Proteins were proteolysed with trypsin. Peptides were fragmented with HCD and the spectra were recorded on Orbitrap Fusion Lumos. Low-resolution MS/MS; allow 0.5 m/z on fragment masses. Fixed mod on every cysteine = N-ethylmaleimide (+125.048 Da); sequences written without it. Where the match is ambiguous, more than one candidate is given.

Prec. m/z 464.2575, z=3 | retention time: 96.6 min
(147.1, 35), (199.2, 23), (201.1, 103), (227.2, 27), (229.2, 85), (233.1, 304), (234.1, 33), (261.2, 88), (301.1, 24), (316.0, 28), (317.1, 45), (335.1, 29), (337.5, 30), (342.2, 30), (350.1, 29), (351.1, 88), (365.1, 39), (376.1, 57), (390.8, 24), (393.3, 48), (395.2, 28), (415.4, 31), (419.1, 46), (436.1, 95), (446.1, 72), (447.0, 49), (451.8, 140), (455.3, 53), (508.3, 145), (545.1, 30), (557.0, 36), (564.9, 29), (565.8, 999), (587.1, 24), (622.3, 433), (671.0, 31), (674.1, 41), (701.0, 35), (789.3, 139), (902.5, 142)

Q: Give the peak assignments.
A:
m/z 147.1: y_1 +K
m/z 337.5: y_5++
m/z 789.3: y_6 +D
m/z 395.2: y_6++
m/z 902.5: y_7 +L
m/z 451.8: y_7++
m/z 508.3: y_8++ +I
m/z 565.8: y_9++ +D
m/z 622.3: y_10++ +L
m/z 261.2: b_2 +FL
m/z 376.1: b_3 +D
m/z 350.1: b_6-H2O++
m/z 233.1: a_2

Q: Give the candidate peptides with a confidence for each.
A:
* FLDILDELREK (confidence 0.99)

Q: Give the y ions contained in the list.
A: y1, y5, y6, y7, y8, y9 and y10.

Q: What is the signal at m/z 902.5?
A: The ion at m/z 902.5 is y_7, corresponding to the last 7 residues (LDELREK), charge 1+.

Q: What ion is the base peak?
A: The peak at m/z 565.8 comes from y_9++, that is, the last 9 residues (DILDELREK), charge 2+.

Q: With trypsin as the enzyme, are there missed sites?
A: The sequence shows 1: after R9.